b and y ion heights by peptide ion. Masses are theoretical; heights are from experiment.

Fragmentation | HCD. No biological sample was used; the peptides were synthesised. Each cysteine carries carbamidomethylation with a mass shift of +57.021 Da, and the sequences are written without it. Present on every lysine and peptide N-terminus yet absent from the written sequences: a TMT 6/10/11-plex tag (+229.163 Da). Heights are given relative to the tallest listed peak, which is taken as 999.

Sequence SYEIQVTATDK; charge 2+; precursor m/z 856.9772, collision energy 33
317.202	280 "b1"
376.276	999 "y1"
480.266	170 "b2"
491.303	140 "y2"
592.350	200 "y3"
609.308	689 "b3"
663.387	200 "y4"
722.392	340 "b4"
764.435	420 "y5"
850.451	500 "b5"
863.504	230 "y6"
949.519	260 "b6"
991.562	190 "y7"
1050.567	100 "b7"
1104.646	120 "y8"
1121.604	50 "b8"
1222.652	30 "b9"
1233.689	50 "y9"
1337.679	120 "b10"
1396.752	40 "y10"

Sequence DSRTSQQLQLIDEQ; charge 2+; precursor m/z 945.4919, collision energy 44
147.076	140 "y1"
345.197	559 "b1"
432.229	110 "b2"
516.767	999 "b7^2"
573.309	400 "b8^2"
588.330	50 "b3"
637.339	609 "b9^2"
693.881	60 "b10^2"
750.423	10 "b11^2"
776.410	100 "b5"
807.936	30 "b12^2"
904.469	140 "b6"
1032.527	130 "b7"
1145.611	80 "b8"
1273.670	50 "b9"
1458.755	10 "y12"

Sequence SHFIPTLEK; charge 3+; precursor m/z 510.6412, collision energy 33
227.634	90 "b2^2"
301.168	539 "b3^2"
309.705	20 "y3^2"
317.202	40 "b1"
357.710	160 "b4^2"
360.229	20 "y4^2"
376.276	300 "y1"
406.237	20 "b5^2"
408.755	899 "y5^2"
454.261	789 "b2"
456.761	30 "b6^2"
465.297	20 "y6^2"
505.318	500 "y2"
601.330	999 "b3"
618.402	539 "y3"
714.414	629 "b4"
719.450	340 "y4"
816.503	639 "y5"

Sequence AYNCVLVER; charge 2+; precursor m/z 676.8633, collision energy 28
175.119	999 "y1"
301.207	350 "b1"
304.162	60 "y2"
403.230	70 "y3"
464.271	130 "b2"
516.314	40 "y4"
578.314	100 "b3"
615.382	40 "y5"
738.344	170 "b4"
775.413	70 "y6"
837.413	270 "b5"
889.456	110 "y7"
950.497	320 "b6"
1049.565	170 "b7"
1052.519	210 "y8"
1178.608	260 "b8"